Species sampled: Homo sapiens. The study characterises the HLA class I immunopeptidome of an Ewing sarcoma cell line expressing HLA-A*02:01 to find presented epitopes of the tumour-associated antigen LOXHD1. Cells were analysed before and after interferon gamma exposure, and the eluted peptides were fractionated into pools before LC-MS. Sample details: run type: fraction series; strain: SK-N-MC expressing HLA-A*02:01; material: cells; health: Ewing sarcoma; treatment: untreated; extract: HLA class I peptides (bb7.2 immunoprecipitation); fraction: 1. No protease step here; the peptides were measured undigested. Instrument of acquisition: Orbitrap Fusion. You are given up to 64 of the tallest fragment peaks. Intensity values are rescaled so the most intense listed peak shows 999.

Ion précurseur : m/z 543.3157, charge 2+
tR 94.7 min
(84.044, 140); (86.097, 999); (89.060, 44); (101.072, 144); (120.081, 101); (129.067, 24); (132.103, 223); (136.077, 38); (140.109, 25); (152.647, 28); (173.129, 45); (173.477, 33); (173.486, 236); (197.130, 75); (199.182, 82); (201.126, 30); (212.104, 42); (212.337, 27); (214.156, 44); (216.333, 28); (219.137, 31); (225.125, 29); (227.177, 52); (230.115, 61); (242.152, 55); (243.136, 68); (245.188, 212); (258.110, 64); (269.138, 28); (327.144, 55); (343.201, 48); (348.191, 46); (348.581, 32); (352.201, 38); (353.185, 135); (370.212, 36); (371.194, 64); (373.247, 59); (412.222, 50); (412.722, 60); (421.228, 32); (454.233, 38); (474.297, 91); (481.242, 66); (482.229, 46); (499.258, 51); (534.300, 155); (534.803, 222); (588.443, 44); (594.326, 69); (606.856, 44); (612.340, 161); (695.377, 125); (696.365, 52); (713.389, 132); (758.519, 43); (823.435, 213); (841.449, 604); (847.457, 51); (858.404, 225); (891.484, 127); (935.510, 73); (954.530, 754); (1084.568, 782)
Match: QLQELTQLI
Assignment confidence: 99%
Mods: none
Monoisotopic mass: 1084.6128 Da
Mass error: +3.7 ppm
Cleavages seen: 7 of 8
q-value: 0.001
Neutral mass: 1084.617 Da
Labelled peaks: 132.103 [y1], 245.188 [y2], 373.247 [y3], 474.297 [y4], 242.152 [b2], 370.212 [b3], 499.258 [b4], 612.340 [b5], 713.389 [b6], 841.449 [b7], 954.530 [b8], 227.177 [y2-H2O], 225.125 [b2-NH3], 352.201 [b3-H2O], 353.185 [b3-NH3], 481.242 [b4-H2O], 482.229 [b4-NH3], 594.326 [b5-H2O], 695.377 [b6-H2O], 696.365 [b6-NH3], 823.435 [b7-H2O], 101.072 [a1], 214.156 [a2], 534.803 [prec-NH3++], 212.104 [int TQ-H2O], 230.115 [int TQ], 243.136 [int EL], 258.110 [int QE], 343.201 [int LTQ], 371.194 [int LQE], 84.044 [immonium E-H2O], 86.097 [immonium L/I]